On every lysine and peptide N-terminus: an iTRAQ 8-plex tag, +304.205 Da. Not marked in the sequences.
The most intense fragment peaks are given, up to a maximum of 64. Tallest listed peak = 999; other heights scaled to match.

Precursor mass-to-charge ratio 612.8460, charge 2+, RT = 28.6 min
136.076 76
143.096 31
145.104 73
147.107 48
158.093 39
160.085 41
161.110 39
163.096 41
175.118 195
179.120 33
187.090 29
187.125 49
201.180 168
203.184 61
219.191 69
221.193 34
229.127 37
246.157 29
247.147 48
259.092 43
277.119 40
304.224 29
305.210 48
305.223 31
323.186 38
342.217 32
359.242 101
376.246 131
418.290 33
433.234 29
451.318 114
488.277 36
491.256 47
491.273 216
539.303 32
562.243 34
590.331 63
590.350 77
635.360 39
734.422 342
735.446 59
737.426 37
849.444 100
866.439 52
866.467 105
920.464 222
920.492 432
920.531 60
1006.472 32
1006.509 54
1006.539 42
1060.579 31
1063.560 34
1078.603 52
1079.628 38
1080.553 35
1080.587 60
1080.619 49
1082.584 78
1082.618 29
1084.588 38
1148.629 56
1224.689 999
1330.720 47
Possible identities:
1. ADVFELAR (99%)
Monoisotopic mass: 1223.6817 Da
Matched intensity: 46%
Backbone bonds with an ion: 7 of 7
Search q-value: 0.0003
Order taken from the database: none
Marked peaks:
mz,ion
1224.69,precursor+
734.42,y_6+
491.27,b_2+
175.12,y_1+
376.25,b_1+
866.47,b_5+
359.24,y_3+
849.44,y_7+
590.35,b_3+
158.09,y_1-NH3+
635.36,y_5+
229.13,y_2-NH3+
737.43,b_4+
488.28,y_4+
342.22,y_3-NH3+
246.16,y_2+

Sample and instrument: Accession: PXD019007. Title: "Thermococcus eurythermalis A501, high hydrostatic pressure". Biological source: Thermococcus eurythermalis. Quantitative proteomics of the hyperthermophilic, piezophilic archaeon Thermococcus eurythermalis A501 under extreme stresses, here high hydrostatic pressure. Cells grown at 40 MPa (at 85°C and 95°C) were compared with the optimal condition (85°C, pH 7, 2.3% NaCl, 10 MPa), using quadruplicate cultures and 8-plex iTRAQ labelling. Cells lysed in urea/thiourea/CHAPS, reduced, alkylated, acetone precipitated, trypsin digested, 8-plex iTRAQ labelled, pooled, SCX fractionated into 20 fractions; nano-LC C18 35 min gradient, TripleTOF 5600 IDA. Conditions of this sample: strain: A501; material: cells; medium: Thermococcales rich medium; genome: CP008887-CP008888. Digestion protease: trypsin. The instrument used was TripleTOF 5600.